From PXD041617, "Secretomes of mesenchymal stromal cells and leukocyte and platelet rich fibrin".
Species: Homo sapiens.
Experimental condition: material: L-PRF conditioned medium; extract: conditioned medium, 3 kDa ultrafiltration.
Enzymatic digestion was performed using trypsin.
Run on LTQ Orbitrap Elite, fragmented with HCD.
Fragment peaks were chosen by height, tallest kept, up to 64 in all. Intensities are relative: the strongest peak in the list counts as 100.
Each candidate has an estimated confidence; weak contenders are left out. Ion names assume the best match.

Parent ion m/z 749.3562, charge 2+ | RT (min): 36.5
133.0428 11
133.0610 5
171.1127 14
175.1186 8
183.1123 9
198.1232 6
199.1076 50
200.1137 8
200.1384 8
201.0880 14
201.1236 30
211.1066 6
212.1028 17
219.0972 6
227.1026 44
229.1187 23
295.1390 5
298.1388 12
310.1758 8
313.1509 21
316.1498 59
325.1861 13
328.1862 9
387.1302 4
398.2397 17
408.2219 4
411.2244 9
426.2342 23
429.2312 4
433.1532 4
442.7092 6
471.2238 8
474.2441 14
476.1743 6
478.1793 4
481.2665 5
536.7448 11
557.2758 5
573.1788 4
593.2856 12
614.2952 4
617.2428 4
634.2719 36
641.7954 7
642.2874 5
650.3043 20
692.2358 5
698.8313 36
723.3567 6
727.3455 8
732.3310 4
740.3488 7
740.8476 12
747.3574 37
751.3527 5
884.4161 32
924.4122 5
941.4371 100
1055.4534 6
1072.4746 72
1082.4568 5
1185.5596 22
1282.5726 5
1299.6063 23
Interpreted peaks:
941.4371 y(8)
1072.4746 y(9)
199.1076 b(2)
747.3574 y(6)
698.8313 y(12)^2
634.2719 y(5)
884.4161 y(7)
426.2342 b(4)
1299.6063 y(11)
1185.5596 y(10)
313.1509 b(3)
650.3043 y(11)^2
398.2397 a(4)
212.1028 int PN
474.2441 y(4)
171.1127 a(2)
325.1861 int PNL
740.8476 parent-NH3^2
593.2856 y(10)^2
536.7448 y(9)^2
133.0428 imm. C(cam)
175.1186 y(1)
471.2238 y(8)^2
641.7954 y(11)-NH3^2
740.3488 parent-H2O^2
442.7092 y(7)^2
1055.4534 y(9)-NH3
723.3567 a(7)
1282.5726 y(11)-NH3
557.2758 b(5)
295.1390 b(3)-H2O
751.3527 b(7)
924.4122 y(8)-NH3
408.2219 b(4)-H2O
617.2428 y(5)-NH3
614.2952 b(6)
Leading candidate: TPNLMGHLC[+57.0215]GNQR
Confidence: high, 99%
Other possibilities: none
Mods: carbamidomethylation on C9; Formula: C60H100N22O19S2; Precursor mass error: +0.1 ppm; Bonds covered: 10 of 12; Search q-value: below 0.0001; Protein: Extracellular matrix protein 1 (ECM1, Q16610); Position in protein: 418-430; Species: Homo sapiens; Specificity: one end was not made by the enzyme